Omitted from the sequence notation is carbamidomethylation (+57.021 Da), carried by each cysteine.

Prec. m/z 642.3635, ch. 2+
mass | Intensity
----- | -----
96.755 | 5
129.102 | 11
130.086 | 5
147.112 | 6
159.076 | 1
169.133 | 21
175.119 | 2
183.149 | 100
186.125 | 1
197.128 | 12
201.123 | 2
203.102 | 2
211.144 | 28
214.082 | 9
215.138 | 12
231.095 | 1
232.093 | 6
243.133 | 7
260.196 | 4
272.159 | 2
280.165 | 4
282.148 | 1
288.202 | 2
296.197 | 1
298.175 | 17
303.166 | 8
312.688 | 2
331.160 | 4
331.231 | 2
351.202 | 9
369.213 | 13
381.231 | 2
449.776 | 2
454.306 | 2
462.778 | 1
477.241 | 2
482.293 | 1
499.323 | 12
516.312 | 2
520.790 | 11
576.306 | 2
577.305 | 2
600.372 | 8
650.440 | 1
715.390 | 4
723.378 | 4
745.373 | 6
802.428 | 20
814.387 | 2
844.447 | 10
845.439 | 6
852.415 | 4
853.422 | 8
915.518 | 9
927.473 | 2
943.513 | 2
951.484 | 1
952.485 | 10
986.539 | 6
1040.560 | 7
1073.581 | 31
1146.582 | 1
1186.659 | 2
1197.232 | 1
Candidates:
1) PISALSDTPAAIK (confidence 99%)
Formula: C57H98N14O19
Precursor error: -0.6 ppm
Share of listed intensity explained: 62%
Bond coverage: 11 of 12
Precursor neutral mass: 1282.712 Da
Residues the ladder does not order: P9-A10
Matched peaks:
y1-H2O: 129.10
y1-NH3: 130.09
y1: 147.11
int(SA): 159.08
a2: 183.15
int(IS): 201.12
b2: 211.14
y2: 260.20
int(ISA): 272.16
b3-H2O: 280.17
b3: 298.18
y3: 331.23
b4-H2O: 351.20
b4: 369.21
b5: 482.29
y5: 499.32
y6: 600.37
y7: 715.39
y8: 802.43
y9: 915.52
y10: 986.54
y11: 1073.58
y12: 1186.66

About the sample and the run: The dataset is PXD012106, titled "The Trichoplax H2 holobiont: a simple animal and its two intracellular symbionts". Source organism: Trichoplax sp. H2. Sample details: material: whole animals. The protease here was trypsin. The spectra come from Q Exactive, and fragmentation was by HCD.